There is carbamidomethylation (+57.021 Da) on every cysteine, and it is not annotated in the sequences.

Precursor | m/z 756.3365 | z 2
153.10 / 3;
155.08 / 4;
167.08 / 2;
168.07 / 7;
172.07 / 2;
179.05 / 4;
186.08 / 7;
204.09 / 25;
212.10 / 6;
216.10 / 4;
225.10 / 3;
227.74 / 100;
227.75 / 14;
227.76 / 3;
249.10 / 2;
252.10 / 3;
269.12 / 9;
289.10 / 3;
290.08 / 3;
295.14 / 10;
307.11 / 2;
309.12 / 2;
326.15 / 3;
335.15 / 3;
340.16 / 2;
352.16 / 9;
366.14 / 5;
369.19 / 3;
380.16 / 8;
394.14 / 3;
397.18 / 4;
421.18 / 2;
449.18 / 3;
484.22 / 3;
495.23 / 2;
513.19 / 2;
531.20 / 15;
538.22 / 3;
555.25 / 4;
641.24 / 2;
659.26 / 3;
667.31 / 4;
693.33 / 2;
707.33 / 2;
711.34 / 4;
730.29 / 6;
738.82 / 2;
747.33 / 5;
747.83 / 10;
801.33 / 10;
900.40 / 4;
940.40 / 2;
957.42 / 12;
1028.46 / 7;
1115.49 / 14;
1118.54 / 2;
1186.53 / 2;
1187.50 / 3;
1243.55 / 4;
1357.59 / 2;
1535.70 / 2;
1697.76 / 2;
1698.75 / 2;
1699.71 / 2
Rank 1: GPNGASAGVAAQHSQC - high
Mods: only the fixed ones
Theoretical neutral mass: 1510.6583 Da
Backbone bonds with an ion: 14 of 15
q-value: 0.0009
Termini: one end was not made by the enzyme
Interpreted peaks:
531.20,y4
1115.49,y11
957.42,y9
747.83,parent-NH3++
801.33,y7
269.12,b3
380.16,b5-NH3
1028.46,y10
212.10,internal PN
730.29,y6
747.33,parent-H2O++
155.08,b2
667.31,b15++
397.18,b5
179.05,y1
711.34,b9
1243.55,y13
216.10,internal SQ
900.40,y8
555.25,b7
394.14,y3
659.26,y5
290.08,y2-NH3
326.15,b4
538.22,b7-NH3
252.10,b3-NH3
289.10,y2-H2O
369.19,a5
484.22,b6
225.10,internal HS
1357.59,y14
172.07,internal NG
309.12,b4-NH3
340.16,internal PNGA
513.19,y4-H2O
693.33,b9-H2O
1118.54,b13
1186.53,y12
641.24,y5-H2O
307.11,y2
940.40,y9-NH3

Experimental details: Proteolysis: trypsin. The peptide ions were fragmented by HCD.